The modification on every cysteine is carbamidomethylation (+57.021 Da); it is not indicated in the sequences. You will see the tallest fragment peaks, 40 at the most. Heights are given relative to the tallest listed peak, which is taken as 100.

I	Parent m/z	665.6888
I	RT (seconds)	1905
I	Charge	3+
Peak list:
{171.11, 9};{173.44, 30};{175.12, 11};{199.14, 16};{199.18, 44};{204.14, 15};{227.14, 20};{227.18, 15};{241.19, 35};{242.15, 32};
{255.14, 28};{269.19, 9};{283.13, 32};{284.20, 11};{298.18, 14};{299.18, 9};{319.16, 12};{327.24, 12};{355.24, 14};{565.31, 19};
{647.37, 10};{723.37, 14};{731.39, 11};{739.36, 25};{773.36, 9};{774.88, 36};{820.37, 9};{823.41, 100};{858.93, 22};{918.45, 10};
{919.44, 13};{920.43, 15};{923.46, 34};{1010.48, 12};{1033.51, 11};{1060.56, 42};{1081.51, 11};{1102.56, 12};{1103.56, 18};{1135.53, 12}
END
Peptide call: ILGAILFEQTM[Oxidation]DSKIDGK
Probability correct: 0.90
Also possible: none found
Mods: oxidation on M11; Chemical formula: C88H147N21O29S; Theoretical neutral mass: 1994.0394 Da; Precursor mass error: +2.6 ppm; Backbone bonds with an ion: 7 of 17; Source protein: Fructose-bisphosphate aldolase class 1 (fda, Q8RGH3); Location: 67-84; Observed mass: 1994.045 Da; Order not shown by the fragments: I5-Q9, T10-D12, S13-I15, G17-K18
Identified fragments: 199.18 (a2), 204.14 (y2), 227.18 (b2), 284.20 (b3), 319.16 (y3), 327.24 (a4), 355.24 (b4), 647.37 (y6), 1010.48 (y9)

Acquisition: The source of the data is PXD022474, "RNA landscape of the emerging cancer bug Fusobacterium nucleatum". Organism: Fusobacterium nucleatum subsp. nucleatum ATCC 23726. Recorded for this sample: strain: ATCC 23726. Protease used: trypsin. The instrument was Orbitrap Fusion, and the fragmentation method was HCD.